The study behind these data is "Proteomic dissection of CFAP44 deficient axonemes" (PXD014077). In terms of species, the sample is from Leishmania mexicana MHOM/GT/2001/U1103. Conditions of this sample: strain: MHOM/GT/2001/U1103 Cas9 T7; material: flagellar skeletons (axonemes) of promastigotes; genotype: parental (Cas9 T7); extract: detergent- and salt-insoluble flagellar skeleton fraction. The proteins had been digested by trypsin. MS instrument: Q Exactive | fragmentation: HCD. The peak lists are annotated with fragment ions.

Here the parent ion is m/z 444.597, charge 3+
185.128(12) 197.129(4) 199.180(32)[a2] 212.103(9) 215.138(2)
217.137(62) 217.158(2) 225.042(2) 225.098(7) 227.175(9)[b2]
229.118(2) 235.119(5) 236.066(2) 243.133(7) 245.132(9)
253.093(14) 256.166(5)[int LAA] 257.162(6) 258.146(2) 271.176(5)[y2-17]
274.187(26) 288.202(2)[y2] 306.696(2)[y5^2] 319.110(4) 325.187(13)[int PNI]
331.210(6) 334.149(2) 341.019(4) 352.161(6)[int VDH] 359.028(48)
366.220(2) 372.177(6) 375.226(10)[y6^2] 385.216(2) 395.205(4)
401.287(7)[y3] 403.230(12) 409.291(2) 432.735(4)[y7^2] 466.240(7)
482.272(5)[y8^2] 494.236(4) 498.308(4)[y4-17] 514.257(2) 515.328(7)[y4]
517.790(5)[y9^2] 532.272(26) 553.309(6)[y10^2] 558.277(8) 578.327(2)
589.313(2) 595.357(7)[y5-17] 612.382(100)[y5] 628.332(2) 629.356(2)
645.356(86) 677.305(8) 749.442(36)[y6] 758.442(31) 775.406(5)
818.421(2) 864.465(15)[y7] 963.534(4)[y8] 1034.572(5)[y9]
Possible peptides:
1) ILAAVDHPNIIR (99%)
Modifications: none; Calculated monoisotopic mass: 1330.7721 Da; Matched intensity: 39%; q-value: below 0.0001; Precursor neutral mass: 1330.769 Da